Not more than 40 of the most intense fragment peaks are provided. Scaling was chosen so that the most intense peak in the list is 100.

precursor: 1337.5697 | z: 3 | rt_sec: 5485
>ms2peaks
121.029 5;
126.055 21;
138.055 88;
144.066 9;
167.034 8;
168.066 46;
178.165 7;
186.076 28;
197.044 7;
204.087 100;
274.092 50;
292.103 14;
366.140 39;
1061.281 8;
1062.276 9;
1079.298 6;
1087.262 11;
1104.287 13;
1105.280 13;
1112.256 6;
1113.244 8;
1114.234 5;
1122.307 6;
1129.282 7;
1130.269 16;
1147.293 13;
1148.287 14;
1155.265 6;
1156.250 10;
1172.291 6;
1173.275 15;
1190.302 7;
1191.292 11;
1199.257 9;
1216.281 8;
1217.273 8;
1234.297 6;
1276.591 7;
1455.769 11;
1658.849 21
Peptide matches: no reliable match
Measured neutral mass: 4009.687 Da

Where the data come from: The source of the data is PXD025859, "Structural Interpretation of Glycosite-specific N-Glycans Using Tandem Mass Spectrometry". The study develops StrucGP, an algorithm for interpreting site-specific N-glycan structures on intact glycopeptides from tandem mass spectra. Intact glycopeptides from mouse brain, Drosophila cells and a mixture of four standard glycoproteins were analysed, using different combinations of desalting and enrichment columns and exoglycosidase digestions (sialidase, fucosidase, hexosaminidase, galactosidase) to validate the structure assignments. Conditions of this sample: organism: Mus musculus; material: brain; treatment: untreated; extract: C18 desalting, MAX then HILIC glycopeptide enrichment. Enzyme used for proteolysis: trypsin. Acquisition: HCD on Orbitrap Fusion Lumos.